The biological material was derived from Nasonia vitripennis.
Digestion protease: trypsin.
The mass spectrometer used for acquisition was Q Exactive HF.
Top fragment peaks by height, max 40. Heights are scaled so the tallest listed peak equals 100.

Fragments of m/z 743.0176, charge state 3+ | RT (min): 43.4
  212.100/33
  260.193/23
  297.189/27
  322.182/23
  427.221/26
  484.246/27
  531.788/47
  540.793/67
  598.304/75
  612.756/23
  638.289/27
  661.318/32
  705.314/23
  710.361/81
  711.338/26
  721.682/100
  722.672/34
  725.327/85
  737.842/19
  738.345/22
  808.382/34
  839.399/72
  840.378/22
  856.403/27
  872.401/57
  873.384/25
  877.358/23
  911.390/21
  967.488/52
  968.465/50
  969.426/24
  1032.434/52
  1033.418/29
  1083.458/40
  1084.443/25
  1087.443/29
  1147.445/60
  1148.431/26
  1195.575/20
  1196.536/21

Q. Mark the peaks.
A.
m/z 260.193: y2 +LK
m/z 638.289: y5 +AC(cam)M(ox)
m/z 725.327: y6 +S
m/z 872.401: y7 +F
m/z 1032.434: y8 +C(cam)
m/z 1147.445: y9 +D
m/z 212.100: b3 +GGP
m/z 710.361: b7
m/z 839.399: b8 +E
m/z 967.488: b9 +K
m/z 484.246: b9++
m/z 540.793: b10++ +L
m/z 1195.575: b11 +D
m/z 598.304: b11++
m/z 1083.458: y9-CH4SO
m/z 1196.536: y10-CH4SO
m/z 531.788: b10-H2O++

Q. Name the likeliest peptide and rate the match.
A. GGPINRDEKLDC(cam)FSAC(cam)M(ox)LK [0.99]